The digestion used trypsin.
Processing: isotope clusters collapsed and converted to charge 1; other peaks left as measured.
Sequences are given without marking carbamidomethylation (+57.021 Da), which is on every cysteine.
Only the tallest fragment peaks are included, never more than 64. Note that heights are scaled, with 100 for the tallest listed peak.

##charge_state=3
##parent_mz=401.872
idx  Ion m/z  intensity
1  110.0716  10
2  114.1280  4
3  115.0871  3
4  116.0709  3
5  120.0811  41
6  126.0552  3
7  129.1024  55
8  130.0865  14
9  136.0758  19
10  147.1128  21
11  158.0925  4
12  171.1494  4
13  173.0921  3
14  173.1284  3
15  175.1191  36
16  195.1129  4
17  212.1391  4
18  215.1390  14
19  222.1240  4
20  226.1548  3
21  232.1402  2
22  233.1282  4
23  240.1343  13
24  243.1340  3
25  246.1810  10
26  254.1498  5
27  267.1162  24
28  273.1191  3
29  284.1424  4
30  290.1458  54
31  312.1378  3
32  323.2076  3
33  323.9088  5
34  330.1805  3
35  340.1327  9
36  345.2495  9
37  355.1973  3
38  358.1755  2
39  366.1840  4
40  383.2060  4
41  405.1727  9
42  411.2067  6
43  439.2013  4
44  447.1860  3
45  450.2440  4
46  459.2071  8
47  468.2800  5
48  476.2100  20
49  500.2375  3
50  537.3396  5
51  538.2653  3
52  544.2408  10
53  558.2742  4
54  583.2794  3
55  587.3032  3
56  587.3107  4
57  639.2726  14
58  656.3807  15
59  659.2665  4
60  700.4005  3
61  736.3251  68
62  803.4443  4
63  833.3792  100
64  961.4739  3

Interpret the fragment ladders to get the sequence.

The neutral mass of the precursor (m/z 401.872, 3+) is 1202.594 Da.

Reading the y ions from the C-terminus, with water plus a proton (19.018) as the start:
y1 175.1191: +156.1013 = R
y2 290.1458: +115.0267 = D
y3 405.1727: +115.0269 = D
y4 476.2100: +71.0373 = A
y5 639.2726: +163.0626 = Y
y6 736.3251: +97.0525 = P
y7 833.3792: +97.0541 = P
y8 961.4739: +128.0947 = K
Interval from the last y ion to the full peptide (MH+): 242.13 = a gap that may be E + L/I, or K + N (this step gives no order)

b series (read from the N-terminus; start 1.007, a proton):
b2 243.1340: +242.1267 = a gap that may be E + L/I, or K + N (this step gives no order)
b4 468.2800: +225.1460 = a gap that may be K + P (this step gives no order)

From these steps alone: {242.1267}KPPYADDR.

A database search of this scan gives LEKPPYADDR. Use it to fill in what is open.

242.1267 = LE (calculated 242.127)
Total: 1202.593 Da calculated, 1202.594 Da from the precursor.

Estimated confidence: almost certain
Ions assigned: 136.0758: Imm-Y | 158.0925: y1-NH3 | 175.1191: y1 | 195.1129: int(PP) | 215.1390: a2 | 226.1548: int(KP) | 243.1340: b2 | 273.1191: y2-NH3 | 290.1458: y2 | 323.2076: int(KPP) | 355.1973: int(EKP) | 358.1755: int(PPY) | 405.1727: y3 | 447.1860: int(PYAD) | 468.2800: b4 | 476.2100: y4 | 544.2408: int(PPYAD) | 639.2726: y5 | 659.2665: int(PPYADD) | 736.3251: y6 | 833.3792: y7 | 961.4739: y8